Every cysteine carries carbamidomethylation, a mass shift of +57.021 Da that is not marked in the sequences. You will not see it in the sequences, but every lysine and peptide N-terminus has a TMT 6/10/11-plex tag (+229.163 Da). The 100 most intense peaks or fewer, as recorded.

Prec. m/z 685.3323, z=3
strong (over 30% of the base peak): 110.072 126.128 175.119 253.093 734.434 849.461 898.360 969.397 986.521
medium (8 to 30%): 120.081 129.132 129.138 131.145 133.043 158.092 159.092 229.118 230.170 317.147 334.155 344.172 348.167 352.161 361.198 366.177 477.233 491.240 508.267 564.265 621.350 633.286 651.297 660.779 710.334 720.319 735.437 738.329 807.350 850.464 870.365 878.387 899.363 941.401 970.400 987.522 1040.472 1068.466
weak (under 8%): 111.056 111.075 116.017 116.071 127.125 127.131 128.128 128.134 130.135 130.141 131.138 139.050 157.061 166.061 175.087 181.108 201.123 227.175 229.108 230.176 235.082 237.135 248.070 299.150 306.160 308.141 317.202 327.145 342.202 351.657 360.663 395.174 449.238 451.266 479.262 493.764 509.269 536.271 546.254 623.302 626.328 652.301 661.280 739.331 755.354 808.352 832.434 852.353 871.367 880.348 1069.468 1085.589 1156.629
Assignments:
* 110.072 = imm H
* 111.075 = imm H isotope
* 120.081 = imm F
* 126.128 = tag reporter
* 127.125 = tag reporter
* 127.131 = tag reporter
* 128.128 = tag reporter
* 128.134 = tag reporter
* 129.132 = tag reporter
* 129.138 = tag reporter
* 130.135 = tag reporter
* 130.141 = tag reporter
* 131.138 = tag reporter
* 131.145 = tag reporter
* 133.043 = imm C(cam)
* 158.092 = y1-NH3
* 159.092 = imm W
* 175.119 = y1
* 201.123 = int. DL-CO
* 227.175 = int. LI
* 229.118 = int. DL
* 230.170 = tag ion
* 237.135 = int. VH
* 248.070 = int. CS
* 253.093 = int. HD
* 306.160 = int. FW-CO
* 317.202 = b1
* 334.155 = int. FW
* 342.202 = int. DLI
* 344.172 = y2-NH3
* 352.161 = int. VHD
* 361.198 = y2
* 366.177 = int. HDL
* 449.238 = a2
* 477.233 = b2
* 479.262 = int. HDLI
* 491.240 = y3-NH3
* 493.764 = y7++
* 508.267 = y3
* 509.269 = y3 isotope
* 536.271 = a3
* 546.254 = b3-H2O
* 564.265 = b3
* 621.350 = y4
* 623.302 = a4
* 633.286 = b4-H2O
* 651.297 = b4
* 652.301 = b4 isotope
* 660.779 = b10++
* 661.280 = b10++ isotope
* 710.334 = a5
* 720.319 = b5-H2O
* 734.434 = y5
* 735.437 = y5 isotope
* 738.329 = b5
* 739.331 = b5 isotope
* 832.434 = y6-NH3
* 849.461 = y6
* 850.464 = y6 isotope
* 870.365 = a6
* 871.367 = a6 isotope
* 880.348 = b6-H2O
* 898.360 = b6
* 899.363 = b6 isotope
* 941.401 = a7
* 969.397 = b7
* 970.400 = b7 isotope
* 986.521 = y7
* 987.522 = y7 isotope
* 1040.472 = a8
* 1068.466 = b8
* 1069.468 = b8 isotope
* 1085.589 = y8
* 1156.629 = y9
Candidates, best first:
#1 SCSSSCAVHDLIFWR (prob. 0.99)
Modifications: only the fixed ones; Molecular formula: C86[13C]4H137N24[15N]O26S2; Calculated monoisotopic mass: 2052.9713 Da; Precursor error: +1.9 ppm; Matched intensity: 88%; Bond coverage: 14 of 14; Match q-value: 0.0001; Observed mass: 2052.975 Da; Order taken from the database: none

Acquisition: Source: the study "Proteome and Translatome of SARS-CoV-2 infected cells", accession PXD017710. The analysed material came from Homo sapiens. Experimental condition: run type: fraction series; material: cells; fraction: 8. The protease here was trypsin. Fragmentation: HCD; instrument: Q Exactive HF.